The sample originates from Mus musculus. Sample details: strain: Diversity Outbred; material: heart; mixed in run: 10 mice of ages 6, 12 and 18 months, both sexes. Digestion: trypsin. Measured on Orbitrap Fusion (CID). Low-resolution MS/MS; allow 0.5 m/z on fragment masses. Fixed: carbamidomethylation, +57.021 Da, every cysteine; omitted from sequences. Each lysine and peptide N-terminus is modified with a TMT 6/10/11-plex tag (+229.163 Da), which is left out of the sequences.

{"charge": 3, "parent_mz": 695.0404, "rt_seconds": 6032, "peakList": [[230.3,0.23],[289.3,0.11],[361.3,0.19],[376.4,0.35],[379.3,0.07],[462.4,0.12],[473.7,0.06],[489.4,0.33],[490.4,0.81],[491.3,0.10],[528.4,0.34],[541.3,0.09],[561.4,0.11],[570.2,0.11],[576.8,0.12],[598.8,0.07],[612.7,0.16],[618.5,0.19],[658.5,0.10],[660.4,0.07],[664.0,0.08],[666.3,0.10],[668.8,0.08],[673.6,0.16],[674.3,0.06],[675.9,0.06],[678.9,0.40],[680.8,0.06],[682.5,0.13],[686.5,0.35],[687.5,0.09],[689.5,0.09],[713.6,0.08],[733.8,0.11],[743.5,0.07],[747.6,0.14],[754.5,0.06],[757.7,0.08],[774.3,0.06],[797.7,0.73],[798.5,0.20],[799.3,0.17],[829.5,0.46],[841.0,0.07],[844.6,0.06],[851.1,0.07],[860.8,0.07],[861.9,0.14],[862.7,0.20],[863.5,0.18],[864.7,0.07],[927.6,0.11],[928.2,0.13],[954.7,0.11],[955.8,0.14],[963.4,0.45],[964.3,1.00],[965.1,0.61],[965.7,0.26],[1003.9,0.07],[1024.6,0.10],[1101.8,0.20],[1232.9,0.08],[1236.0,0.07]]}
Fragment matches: nothing assigned
Best hit: not identified
Observed mass: 2082.099 Da